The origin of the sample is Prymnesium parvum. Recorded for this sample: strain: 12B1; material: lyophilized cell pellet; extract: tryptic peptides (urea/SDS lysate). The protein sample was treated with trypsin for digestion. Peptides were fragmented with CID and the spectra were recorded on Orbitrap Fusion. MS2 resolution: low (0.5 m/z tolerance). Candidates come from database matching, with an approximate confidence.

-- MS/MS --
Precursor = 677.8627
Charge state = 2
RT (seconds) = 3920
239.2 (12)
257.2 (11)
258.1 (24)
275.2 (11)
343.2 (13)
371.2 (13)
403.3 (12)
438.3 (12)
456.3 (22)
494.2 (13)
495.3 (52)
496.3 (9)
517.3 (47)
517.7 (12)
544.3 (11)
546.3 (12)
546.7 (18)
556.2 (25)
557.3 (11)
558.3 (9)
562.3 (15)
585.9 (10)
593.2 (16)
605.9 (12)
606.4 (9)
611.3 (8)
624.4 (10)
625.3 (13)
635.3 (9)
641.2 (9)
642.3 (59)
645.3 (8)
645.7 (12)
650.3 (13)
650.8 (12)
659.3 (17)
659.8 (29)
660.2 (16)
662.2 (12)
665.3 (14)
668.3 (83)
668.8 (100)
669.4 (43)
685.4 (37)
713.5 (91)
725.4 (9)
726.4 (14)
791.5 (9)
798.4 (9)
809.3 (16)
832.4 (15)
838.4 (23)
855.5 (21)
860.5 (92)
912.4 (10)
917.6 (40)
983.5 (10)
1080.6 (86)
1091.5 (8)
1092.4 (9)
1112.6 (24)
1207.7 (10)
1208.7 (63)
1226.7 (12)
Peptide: RVFNPVFGYQK (confidence 99%)
Chemical formula: C65H95N17O15 | Theoretical neutral mass: 1353.7194 Da | Matched intensity: 51% | Bond coverage: 8 of 10 | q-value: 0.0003 | Observed mass: 1353.711 Da | Order taken from the database: R1-F3
Fragment assignments:
| m/z | ion |
|---|---|
| 275.2 | y2 +QK |
| 438.3 | y3 +Y |
| 495.3 | y4 +G |
| 642.3 | y5 +F |
| 371.2 | y6 2+ +V |
| 838.4 | y7 +P |
| 403.3 | b3 +RVF |
| 517.3 | b4 +N |
| 713.5 | b6 +PV |
| 860.5 | b7 +F |
| 917.6 | b8 +G |
| 1080.6 | b9 +Y |
| 1208.7 | b10 +Q |
| 257.2 | y2-H2O |
| 625.3 | y5-NH3 |
| 239.2 | b2-NH3 |
| 832.4 | a7 |
| 668.8 | precursor-H2O 2+ |
| 496.3 | y4 isotope |